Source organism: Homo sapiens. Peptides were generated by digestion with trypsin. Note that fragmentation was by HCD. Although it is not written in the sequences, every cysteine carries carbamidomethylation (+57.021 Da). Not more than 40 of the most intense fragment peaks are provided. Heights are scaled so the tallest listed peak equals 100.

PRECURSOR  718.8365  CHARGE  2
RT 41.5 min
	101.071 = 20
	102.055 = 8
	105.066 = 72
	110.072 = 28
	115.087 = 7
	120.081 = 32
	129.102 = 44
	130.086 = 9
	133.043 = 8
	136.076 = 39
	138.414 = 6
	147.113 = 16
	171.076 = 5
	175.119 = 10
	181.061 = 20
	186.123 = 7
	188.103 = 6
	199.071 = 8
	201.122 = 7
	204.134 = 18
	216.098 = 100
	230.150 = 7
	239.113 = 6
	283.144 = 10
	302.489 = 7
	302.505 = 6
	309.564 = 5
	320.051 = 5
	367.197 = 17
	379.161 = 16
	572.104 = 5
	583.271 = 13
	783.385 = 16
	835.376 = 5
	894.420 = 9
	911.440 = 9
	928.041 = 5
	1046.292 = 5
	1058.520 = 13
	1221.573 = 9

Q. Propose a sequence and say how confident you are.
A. SQYFQTVTDYGK (confidence 0.99)

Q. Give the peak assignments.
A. 147.113 (y1), 204.134 (y2), 367.197 (y3), 583.271 (y5), 783.385 (y7), 911.440 (y8), 1058.520 (y9), 1221.573 (y10), 216.098 (b2), 379.161 (b3), 129.102 (y1-H2O), 130.086 (y1-NH3), 186.123 (y2-H2O), 894.420 (y8-NH3), 199.071 (b2-NH3), 188.103 (a2), 201.122 (int TV), 101.071 (imm Q), 120.081 (imm F), 136.076 (imm Y)